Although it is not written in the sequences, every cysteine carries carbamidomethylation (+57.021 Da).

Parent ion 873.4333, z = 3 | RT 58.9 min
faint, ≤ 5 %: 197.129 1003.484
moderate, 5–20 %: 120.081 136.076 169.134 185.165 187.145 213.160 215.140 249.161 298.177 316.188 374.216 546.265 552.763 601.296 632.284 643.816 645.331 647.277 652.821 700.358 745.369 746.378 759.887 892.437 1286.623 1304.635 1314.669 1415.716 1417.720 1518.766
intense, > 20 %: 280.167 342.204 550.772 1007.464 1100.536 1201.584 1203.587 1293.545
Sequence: RAESGMIFDPVTITPEQTVGDAQR
Chance of being right: 0.99
Lower-ranked matches: none close
Modifications: none; Elemental formula: C111H180N32O39S; Calculated monoisotopic mass: 2617.2806 Da; Precursor mass error: -1.0 ppm; Explained intensity: 85%; Cleavages seen: 14 of 23
Marked peaks:
| m/z | ion |
|---|---|
| 120.08 | imm(F) |
| 169.13 | int(PV-CO) |
| 187.15 | int(TI-CO) |
| 197.13 | int(PV) |
| 215.14 | int(TI) |
| 280.17 | int(PVT-H2O) |
| 298.18 | int(PVT) |
| 316.19 | int(TIT) |
| 374.22 | y3 |
| 546.27 | y5 |
| 550.77 | y10++ |
| 552.76 | b10++ |
| 601.30 | y11++ |
| 632.28 | b6 |
| 643.82 | b12-H2O++ |
| 645.33 | y6 |
| 652.82 | b12++ |
| 700.36 | b13-H2O++ |
| 745.37 | b7 |
| 746.38 | y7 |
| 759.89 | b14++ |
| 892.44 | b8 |
| 1003.48 | y9 |
| 1007.46 | b9 |
| 1100.54 | y10 |
| 1201.58 | y11 |
| 1203.59 | b11 |
| 1286.62 | b12-H2O |
| 1304.64 | b12 |
| 1314.67 | y12 |
| 1415.72 | y13 |
| 1417.72 | b13 |
| 1518.77 | b14 |

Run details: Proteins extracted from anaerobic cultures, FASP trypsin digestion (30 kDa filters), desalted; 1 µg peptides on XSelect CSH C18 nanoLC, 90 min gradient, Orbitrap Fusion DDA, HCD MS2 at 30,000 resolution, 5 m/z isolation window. The sample: organism: mouse cecal microbiota; treatment: 100% U-13C glucose labelling; medium: deoxygenated M9 medium with 0.3 g/L sodium thioglycolate; setting: anaerobic incubation. The proteins were cleaved with trypsin. The mass spectrometer used was Orbitrap Fusion Lumos, with HCD as the fragmentation method.